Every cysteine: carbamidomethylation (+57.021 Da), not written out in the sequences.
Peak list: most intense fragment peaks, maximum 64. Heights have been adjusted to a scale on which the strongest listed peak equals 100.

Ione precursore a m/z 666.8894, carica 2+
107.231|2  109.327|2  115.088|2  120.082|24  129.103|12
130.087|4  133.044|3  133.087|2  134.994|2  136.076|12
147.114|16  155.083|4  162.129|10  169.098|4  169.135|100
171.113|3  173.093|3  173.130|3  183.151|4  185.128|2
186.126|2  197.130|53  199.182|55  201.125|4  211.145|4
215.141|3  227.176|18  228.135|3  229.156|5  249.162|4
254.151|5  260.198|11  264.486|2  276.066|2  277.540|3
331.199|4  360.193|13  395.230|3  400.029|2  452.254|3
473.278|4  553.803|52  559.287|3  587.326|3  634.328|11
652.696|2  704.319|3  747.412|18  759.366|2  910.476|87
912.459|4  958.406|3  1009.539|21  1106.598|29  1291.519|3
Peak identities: y1+ at 147.114, y2+ at 260.198, y5+ at 634.328, y6+ at 747.412, y7+ at 910.476, y8+ at 1009.539, y9+ at 1106.598, y9++ at 553.803, b2+ at 227.176, y1-H2O+ at 129.103, y1-NH3+ at 130.087, a2+ at 199.182, internal PV-CO at 169.135, internal LP-CO at 183.151, internal PV at 197.130, internal LP at 211.145, internal N[+0.9840]C at 276.066, internal PVY at 360.193, internal LPVY at 473.278, imm C(cam) at 133.044, imm Y at 136.076
Best hit: LLPVYLN[+0.9840]CVLK, firm, 99%
PTMs: deamidation on N7 | Intensity explained: 80% | Cleavages seen: 7 of 10 | Protein match: Protein transport protein Sec24C (SEC24C, P53992) | Residues: 903-913 | Precursor neutral mass: 1331.764 Da | Order not shown by the fragments: N7-V9

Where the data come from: Derived from Homo sapiens. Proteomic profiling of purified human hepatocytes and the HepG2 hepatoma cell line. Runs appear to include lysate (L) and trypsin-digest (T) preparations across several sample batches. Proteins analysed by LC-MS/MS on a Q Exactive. Experimental condition: method: Q Exactive, LC-MS/MS. Proteolysis was carried out with trypsin. MS2 fragmentation method: HCD.